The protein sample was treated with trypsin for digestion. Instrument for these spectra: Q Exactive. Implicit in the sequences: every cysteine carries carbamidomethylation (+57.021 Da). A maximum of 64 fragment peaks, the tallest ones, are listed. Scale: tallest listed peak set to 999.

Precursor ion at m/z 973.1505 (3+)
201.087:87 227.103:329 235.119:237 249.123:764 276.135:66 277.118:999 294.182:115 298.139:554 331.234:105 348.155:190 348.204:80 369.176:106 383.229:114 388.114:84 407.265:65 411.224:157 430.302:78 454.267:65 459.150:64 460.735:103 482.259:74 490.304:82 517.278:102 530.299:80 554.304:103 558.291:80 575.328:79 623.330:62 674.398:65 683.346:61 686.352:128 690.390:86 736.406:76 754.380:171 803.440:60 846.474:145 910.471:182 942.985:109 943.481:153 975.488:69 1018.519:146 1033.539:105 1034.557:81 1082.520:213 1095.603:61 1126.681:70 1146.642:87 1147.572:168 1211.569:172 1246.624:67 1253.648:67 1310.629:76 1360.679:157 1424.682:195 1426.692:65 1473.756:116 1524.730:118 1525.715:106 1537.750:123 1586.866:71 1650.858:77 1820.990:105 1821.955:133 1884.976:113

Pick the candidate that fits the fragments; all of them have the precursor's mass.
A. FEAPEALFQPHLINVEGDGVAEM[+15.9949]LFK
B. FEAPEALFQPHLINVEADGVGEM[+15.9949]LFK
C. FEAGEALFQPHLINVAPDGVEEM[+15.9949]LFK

Option: A; peptide: FEAPEALFQPHLINVEGDGVAEM[+15.9949]LFK. b and y ion matches: 16 for A, 14 for B and 7 for C.

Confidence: almost certain
Peak labels: {"b2": 277.118, "a2": 249.123, "internal-EAP": 298.139, "internal-PE": 227.103, "internal-PH": 235.119, "y10": 1082.520, "y13": 1424.682, "b3": 348.155, "y8": 910.471, "y11": 1211.569, "y6": 754.380, "y11-CH4SO": 1147.572, "y13-CH4SO": 1360.679, "internal-PEAL": 411.224, "y17++ isotope": 943.481, "y10-CH4SO": 1018.519, "y8-CH4SO": 846.474, "internal-PEALFQ": 686.352, "y14": 1537.750, "y14-CH4SO": 1473.756, "y2": 294.182, "y17": 1884.976, "y17++": 942.985, "y6-NH3++": 369.176, "y4": 554.304, "internal-EA": 201.087, "y4-CH4SO": 490.304, "internal-PEALF": 558.291, "internal-PHL": 348.204, "internal-PHLIN": 575.328, "y15": 1650.858, "y12": 1310.629, "internal-FQ": 276.135, "y3": 407.265, "internal-PHLINV": 674.398, "y5": 683.346}